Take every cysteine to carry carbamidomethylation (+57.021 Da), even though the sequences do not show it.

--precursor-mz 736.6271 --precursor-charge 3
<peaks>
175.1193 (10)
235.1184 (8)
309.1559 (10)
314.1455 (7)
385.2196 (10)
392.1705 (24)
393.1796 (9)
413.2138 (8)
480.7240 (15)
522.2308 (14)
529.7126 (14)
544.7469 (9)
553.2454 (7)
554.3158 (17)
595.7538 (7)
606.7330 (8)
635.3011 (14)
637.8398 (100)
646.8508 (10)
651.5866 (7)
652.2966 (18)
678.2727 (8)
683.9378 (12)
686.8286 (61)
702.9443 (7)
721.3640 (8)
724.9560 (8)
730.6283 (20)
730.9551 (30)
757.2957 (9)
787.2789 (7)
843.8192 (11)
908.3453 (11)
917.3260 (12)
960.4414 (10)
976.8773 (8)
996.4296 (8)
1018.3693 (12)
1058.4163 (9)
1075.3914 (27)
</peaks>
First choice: TGPHEICSNHGTCSYDGCR (firm)
PTMs: only the fixed ones | Elemental formula: C86H130N30O33S3 | Monoisotopic mass: 2206.8579 Da | Error: +0.7 ppm | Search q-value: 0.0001 | Organism: Giardia intestinalis | Observed mass: 2206.859 Da | Residues whose order the peaks leave open: C7-N9, S14-D16, G17-C18
Labelled peaks:
<peaks>
175.1193 (10) (y1+)
235.1184 (8) (none)
309.1559 (10) (b6-H2O++)
314.1455 (7) (none)
385.2196 (10) (none)
392.1705 (24) (y3+)
393.1796 (9) (none)
413.2138 (8) (none)
480.7240 (15) (none)
522.2308 (14) (b5+)
529.7126 (14) (none)
544.7469 (9) (none)
553.2454 (7) (none)
554.3158 (17) (none)
595.7538 (7) (b11++)
606.7330 (8) (y10++)
635.3011 (14) (none)
637.8398 (100) (none)
646.8508 (10) (none)
651.5866 (7) (y16+++)
652.2966 (18) (none)
678.2727 (8) (none)
683.9378 (12) (y17+++)
686.8286 (61) (none)
702.9443 (7) (y18+++)
721.3640 (8) (none)
724.9560 (8) (none)
730.6283 (20) (precursor-H2O+++)
730.9551 (30) (precursor-NH3+++)
757.2957 (9) (y6+)
787.2789 (7) (y13++)
843.8192 (11) (y14++)
908.3453 (11) (y15++)
917.3260 (12) (y7+)
960.4414 (10) (none)
976.8773 (8) (y16++)
996.4296 (8) (b9+)
1018.3693 (12) (y8+)
1058.4163 (9) (none)
1075.3914 (27) (y9+)
</peaks>

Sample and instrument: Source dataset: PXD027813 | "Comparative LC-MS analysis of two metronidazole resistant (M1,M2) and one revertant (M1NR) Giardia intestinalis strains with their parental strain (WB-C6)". This sample is of Giardia lamblia ATCC 50803 origin. Experimental condition: material: trophozoite cells; medium: TYI-S-33; strain: WB-C6; genotype: parental, metronidazole sensitive. Proteolysis was carried out with trypsin. The fragmentation method was HCD, and the measurements were made on Q Exactive Plus.